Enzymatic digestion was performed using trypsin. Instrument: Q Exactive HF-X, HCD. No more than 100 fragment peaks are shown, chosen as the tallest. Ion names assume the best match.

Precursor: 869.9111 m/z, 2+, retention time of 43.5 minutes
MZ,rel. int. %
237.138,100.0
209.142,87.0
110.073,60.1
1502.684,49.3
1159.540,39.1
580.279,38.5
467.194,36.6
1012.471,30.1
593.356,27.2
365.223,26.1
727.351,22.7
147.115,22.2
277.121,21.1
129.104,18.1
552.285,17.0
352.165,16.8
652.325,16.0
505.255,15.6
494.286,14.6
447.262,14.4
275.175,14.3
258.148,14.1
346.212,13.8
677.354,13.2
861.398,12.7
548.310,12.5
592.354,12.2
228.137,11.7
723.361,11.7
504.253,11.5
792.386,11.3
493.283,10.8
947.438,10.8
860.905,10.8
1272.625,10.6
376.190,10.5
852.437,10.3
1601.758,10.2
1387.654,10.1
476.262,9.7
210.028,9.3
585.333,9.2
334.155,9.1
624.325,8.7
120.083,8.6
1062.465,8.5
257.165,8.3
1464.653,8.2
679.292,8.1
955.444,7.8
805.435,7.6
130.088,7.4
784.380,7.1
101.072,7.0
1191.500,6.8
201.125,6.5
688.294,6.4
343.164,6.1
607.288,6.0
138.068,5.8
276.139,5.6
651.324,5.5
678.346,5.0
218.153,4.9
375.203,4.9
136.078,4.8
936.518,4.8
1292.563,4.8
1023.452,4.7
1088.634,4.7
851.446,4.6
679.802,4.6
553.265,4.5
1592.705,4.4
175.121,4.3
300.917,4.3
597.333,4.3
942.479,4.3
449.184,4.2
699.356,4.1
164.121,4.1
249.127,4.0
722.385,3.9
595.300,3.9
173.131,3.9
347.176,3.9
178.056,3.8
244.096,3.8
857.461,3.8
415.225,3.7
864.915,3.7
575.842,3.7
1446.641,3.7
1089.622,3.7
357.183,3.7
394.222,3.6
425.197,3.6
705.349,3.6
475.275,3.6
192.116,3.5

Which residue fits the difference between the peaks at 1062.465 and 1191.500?
They sit 129.035 apart, and that matches glutamate (E) (residue mass 129.043).

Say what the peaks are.
y1 (147.115) | y2 (275.175) | y3 (346.212) | y4 (447.262) | y5 (548.310) | y6 (677.354) | y7 (792.386) | y8 (955.444) | y9 (1012.471) | y10 (1159.540) | y11 (1272.625) | y12 (1387.654) | y13 (1502.684) | y14 (1601.758) | b2 (237.138) | b3 (352.165) | b4 (467.194) | b5 (580.279) | b6 (727.351) | b8 (947.438) | b9 (1062.465) | b10 (1191.500) | b11 (1292.563) | b13 (1464.653) | b14 (1592.705) | y1-H2O (129.104) | y1-NH3 (130.088) | y2-H2O (257.165) | y2-NH3 (258.148) | b3-H2O (334.155) | b4-H2O (449.184) | b13-H2O (1446.641) | a2 (209.142) | a5 (552.285) | a6 (699.356) | precursor-H2O(2+) (860.905) | precursor-NH3(2+) (861.398) | internal DIF (376.190) | Q immonium (101.072) | H immonium (110.073) | F immonium (120.083) | Y immonium (136.078)

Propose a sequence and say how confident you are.
1. HVDDIFGYDETTAQK 0.99